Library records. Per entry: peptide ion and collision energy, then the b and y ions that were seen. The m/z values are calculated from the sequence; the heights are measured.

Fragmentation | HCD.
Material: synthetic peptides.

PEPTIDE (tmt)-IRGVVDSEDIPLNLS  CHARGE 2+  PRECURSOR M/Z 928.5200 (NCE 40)
219.13 = 2 [y2]
343.25 = 3 [b1]
478.79 = 2 [b7²⁺]
499.36 = 4 [b2]
543.31 = 11 [y5]
600.82 = 100 [b9²⁺]
655.45 = 1 [b4]
657.37 = 9 [b10²⁺]
705.89 = 6 [b11²⁺]
754.51 = 2 [b5]
869.54 = 24 [b6]
1085.62 = 4 [b8]
1200.64 = 52 [b9]
1313.73 = 4 [b10]

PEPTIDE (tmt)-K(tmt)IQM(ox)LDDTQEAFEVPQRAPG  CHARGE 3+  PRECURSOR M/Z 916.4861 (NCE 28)
173.09 = 10 [y2]
414.79 = 10 [b3²⁺]
544.85 = 5 [b5²⁺]
587.43 = 10 [b1]
602.36 = 19 [b6²⁺]
625.34 = 100 [y6]
659.88 = 38 [b7²⁺]
710.40 = 14 [b8²⁺]
724.41 = 29 [y7]
774.43 = 29 [b9²⁺]
838.95 = 52 [b10²⁺]
853.45 = 33 [y8]
874.47 = 57 [b11²⁺]
948.00 = 14 [b12²⁺]
1000.52 = 24 [y9]
1012.52 = 52 [b13²⁺]
1062.06 = 43 [b14²⁺]
1071.56 = 29 [y10]
1200.60 = 10 [y11]
1288.18 = 10 [b18²⁺]
1429.71 = 14 [y13]
1544.73 = 5 [y14]

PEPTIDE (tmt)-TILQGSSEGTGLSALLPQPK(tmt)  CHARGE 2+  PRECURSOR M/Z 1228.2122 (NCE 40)
331.22 = 23 [b1]
376.28 = 23 [y1]
444.30 = 26 [b2]
473.33 = 100 [y2]
557.39 = 23 [b3]
601.39 = 3 [y3]
685.44 = 19 [b4]
698.44 = 38 [y4]
742.47 = 6 [b5]
811.52 = 6 [y5]
829.50 = 9 [b6]
916.53 = 6 [b7]
1045.57 = 11 [b8]
1102.59 = 6 [b9]
1203.64 = 5 [b10]
1260.66 = 6 [b11]
1373.75 = 5 [b12]
1460.78 = 6 [b13]
1531.82 = 9 [b14]

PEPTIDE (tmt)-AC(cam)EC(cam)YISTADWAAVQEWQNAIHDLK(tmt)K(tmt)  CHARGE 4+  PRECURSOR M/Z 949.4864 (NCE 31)
376.28 = 25 [y1]
549.86 = 17 [y5²⁺]
606.40 = 8 [y6²⁺]
641.92 = 8 [y7²⁺]
656.71 = 8 [y12³⁺]
689.73 = 8 [y13³⁺]
698.94 = 17 [y8²⁺]
713.41 = 8 [y14³⁺]
750.31 = 25 [b4]
762.97 = 25 [y9²⁺]
846.62 = 8 [y3]
856.01 = 50 [y10²⁺]
913.37 = 50 [b5]
920.53 = 67 [y11²⁺]
984.56 = 100 [y12²⁺]
1026.46 = 75 [b6]
1034.09 = 67 [y13²⁺]
1069.61 = 92 [y14²⁺]
1098.70 = 8 [y5]
1105.13 = 58 [y15²⁺]
1113.49 = 25 [b7]
1198.17 = 17 [y16²⁺]
1214.54 = 8 [b8]
1255.68 = 25 [y17²⁺]
1285.58 = 17 [b9]
1291.20 = 8 [y18²⁺]
1400.60 = 50 [b10]

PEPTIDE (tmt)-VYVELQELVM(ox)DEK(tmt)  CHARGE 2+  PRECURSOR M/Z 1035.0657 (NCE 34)
329.24 = 94 [b1]
376.28 = 49 [y1]
492.30 = 69 [b2]
505.32 = 100 [y2]
591.37 = 52 [b3]
620.35 = 24 [y3]
720.41 = 69 [b4]
767.38 = 15 [y4]
833.50 = 34 [b5]
866.45 = 9 [y5]
961.56 = 24 [b6]
979.53 = 8 [y6]
1090.60 = 30 [b7]
1108.58 = 7 [y7]
1203.68 = 19 [b8]
1236.63 = 4 [y8]
1302.75 = 13 [b9]
1349.72 = 3 [y9]
1478.76 = 3 [y10]
1564.81 = 2 [b11]
1577.83 = 2 [y11]
1740.89 = 1 [y12]

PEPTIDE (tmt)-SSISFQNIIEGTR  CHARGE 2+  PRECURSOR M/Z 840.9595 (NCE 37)
175.12 = 55 [y1]
276.17 = 6 [y2]
317.20 = 45 [b1]
333.19 = 100 [y3]
404.23 = 68 [b2]
462.23 = 17 [y4]
517.32 = 45 [b3]
575.31 = 17 [y5]
604.35 = 55 [b4]
688.40 = 11 [y6]
751.42 = 28 [b5]
802.44 = 13 [y7]
879.48 = 32 [b6]
930.50 = 13 [y8]
993.52 = 55 [b7]
1077.57 = 15 [y9]
1106.60 = 21 [b8]
1164.60 = 36 [y10]
1219.69 = 9 [b9]
1277.68 = 13 [y11]
1348.73 = 9 [b10]
1364.72 = 19 [y12]
1506.80 = 9 [b12]

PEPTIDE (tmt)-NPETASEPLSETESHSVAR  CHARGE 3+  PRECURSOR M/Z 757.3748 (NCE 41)
175.12 = 24 [y1]
246.16 = 10 [y2]
285.16 = 5 [y5²⁺]
328.68 = 3 [y6²⁺]
344.21 = 100 [b1]
345.22 = 17 [y3]
432.26 = 31 [y4]
441.27 = 6 [b2]
443.72 = 3 [y8²⁺]
551.76 = 4 [y10²⁺]
569.32 = 18 [y5]
570.31 = 65 [b3]
656.35 = 43 [y6]
671.36 = 50 [b4]
742.39 = 44 [b5]
785.39 = 20 [y7]
829.43 = 35 [b6]
886.44 = 40 [y8]
958.47 = 55 [b7]
1015.48 = 16 [y9]
1102.51 = 52 [y10]
1215.60 = 10 [y11]
1312.65 = 19 [y12]

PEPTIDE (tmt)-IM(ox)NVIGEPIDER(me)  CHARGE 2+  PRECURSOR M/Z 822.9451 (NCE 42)
189.13 = 33 [y1]
318.18 = 100 [y2]
343.25 = 21 [b1]
433.20 = 3 [y3]
490.29 = 2 [b2]
604.33 = 5 [b3]
643.34 = 16 [y5]
703.40 = 4 [b4]
829.41 = 5 [y7]
942.49 = 5 [y8]
1002.55 = 2 [b7]
1041.56 = 2 [y9]
1155.60 = 2 [y10]